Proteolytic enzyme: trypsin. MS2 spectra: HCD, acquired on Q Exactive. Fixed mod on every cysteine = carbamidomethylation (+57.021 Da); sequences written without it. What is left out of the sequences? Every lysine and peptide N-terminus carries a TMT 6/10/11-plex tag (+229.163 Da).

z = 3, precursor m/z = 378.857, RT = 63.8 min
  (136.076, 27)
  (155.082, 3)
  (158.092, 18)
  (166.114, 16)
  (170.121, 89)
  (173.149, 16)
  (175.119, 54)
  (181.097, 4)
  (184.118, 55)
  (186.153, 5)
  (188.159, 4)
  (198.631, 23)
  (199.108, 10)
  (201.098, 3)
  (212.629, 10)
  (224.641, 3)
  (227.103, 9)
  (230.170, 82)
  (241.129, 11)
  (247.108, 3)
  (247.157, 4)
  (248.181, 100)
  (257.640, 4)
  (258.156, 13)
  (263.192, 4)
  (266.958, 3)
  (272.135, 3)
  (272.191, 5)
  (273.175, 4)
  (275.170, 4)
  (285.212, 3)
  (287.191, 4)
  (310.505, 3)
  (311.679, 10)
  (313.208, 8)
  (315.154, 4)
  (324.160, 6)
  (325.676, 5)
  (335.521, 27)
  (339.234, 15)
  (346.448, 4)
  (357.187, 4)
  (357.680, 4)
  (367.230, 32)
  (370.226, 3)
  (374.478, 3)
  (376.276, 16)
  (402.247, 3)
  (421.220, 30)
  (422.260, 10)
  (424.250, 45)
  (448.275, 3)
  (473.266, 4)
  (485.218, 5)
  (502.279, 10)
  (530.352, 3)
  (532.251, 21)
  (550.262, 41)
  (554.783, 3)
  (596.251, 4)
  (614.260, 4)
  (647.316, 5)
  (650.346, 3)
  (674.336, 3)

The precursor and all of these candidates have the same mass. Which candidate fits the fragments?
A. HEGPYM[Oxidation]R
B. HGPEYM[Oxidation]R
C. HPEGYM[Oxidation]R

Final answer: B, HGPEYM[Oxidation]R. b and y ions that find a matching peak: 6 for A, 9 for B and 6 for C.

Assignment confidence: high, 95%
Peak assignments:
Imm-Y: 136.076
y1-NH3: 158.092
y1: 175.119
b1²⁺: 184.118
b2²⁺: 212.629
intact tag: 230.170
y2-CH4SO: 258.156
b4²⁺: 325.676
a1: 339.234
b1: 367.230
y3-CH4SO: 421.220
b2: 424.250
y3: 485.218
y4-CH4SO: 550.262
y4-H2O: 596.251
y4: 614.260
y5-CH4SO: 647.316
b4: 650.346